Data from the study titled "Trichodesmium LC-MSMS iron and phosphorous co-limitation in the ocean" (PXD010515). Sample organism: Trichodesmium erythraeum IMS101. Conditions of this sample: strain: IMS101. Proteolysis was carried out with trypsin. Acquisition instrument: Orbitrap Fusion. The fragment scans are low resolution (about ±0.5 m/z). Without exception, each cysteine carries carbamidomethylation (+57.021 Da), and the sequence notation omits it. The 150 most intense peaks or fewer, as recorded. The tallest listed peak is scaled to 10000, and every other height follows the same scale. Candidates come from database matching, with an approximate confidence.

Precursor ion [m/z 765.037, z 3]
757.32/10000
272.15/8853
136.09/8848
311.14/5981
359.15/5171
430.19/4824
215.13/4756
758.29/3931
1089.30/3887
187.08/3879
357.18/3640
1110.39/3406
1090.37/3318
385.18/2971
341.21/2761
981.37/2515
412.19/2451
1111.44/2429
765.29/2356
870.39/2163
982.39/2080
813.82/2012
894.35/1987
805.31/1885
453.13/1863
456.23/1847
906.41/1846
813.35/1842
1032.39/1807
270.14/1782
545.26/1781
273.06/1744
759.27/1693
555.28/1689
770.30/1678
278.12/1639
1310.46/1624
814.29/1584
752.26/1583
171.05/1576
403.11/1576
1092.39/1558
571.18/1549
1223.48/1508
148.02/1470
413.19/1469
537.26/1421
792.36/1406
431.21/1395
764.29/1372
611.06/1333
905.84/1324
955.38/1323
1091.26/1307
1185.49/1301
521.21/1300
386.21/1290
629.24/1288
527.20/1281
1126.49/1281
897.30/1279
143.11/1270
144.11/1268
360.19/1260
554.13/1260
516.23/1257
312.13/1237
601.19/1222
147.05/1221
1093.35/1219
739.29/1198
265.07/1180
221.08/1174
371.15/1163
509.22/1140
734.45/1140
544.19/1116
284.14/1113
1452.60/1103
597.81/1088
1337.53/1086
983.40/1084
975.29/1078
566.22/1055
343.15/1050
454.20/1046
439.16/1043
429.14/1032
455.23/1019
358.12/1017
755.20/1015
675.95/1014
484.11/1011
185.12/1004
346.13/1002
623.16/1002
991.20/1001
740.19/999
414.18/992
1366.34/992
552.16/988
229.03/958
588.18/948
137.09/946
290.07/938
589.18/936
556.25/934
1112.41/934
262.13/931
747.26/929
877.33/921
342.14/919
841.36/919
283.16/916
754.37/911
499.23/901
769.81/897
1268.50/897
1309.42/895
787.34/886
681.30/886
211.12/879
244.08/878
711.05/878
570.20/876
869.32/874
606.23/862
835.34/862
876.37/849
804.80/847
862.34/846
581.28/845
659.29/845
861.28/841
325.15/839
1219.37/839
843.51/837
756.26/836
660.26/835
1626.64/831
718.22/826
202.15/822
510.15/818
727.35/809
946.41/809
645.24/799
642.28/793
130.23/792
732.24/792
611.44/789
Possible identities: {"DVGIVAISSNNIESHPDDAPDK": 0.99}
Modifications: none
Elemental formula: C96H153N27O38
Intensity explained: 37%
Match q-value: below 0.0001
Source protein: Redoxin (Tery_3842, Q10XZ0)
Protein's organism: Trichodesmium erythraeum
Residues the ladder does not order: V5-A6, S9-N10
Annotation: 757.32 y7, 272.15 b3, 359.15 y3, 430.19 y4, 215.13 b2, 758.29 y7 iso1, 1089.30 y21++, 187.08 a2, 357.18 a4, 1110.39 y10, 385.18 b4, 981.37 y9, 412.19 y4-H2O, 1111.44 y10 iso1, 894.35 y8, 813.35 y15++, 545.26 y5, 555.28 b6, 1092.39 y10-H2O, 1223.48 y11, 537.26 b6-H2O, 431.21 y4 iso1, 360.19 y3 iso1, 147.05 y1, 1093.35 y10-H2O iso1, 739.29 y7-H2O, 1337.53 y12, 262.13 y2, 877.33 y8-NH3, 769.81 y14++, 244.08 a3 or y2-H2O, 876.37 y8-H2O, 660.26 y6, 642.28 y6-H2O, 130.23 y1-NH3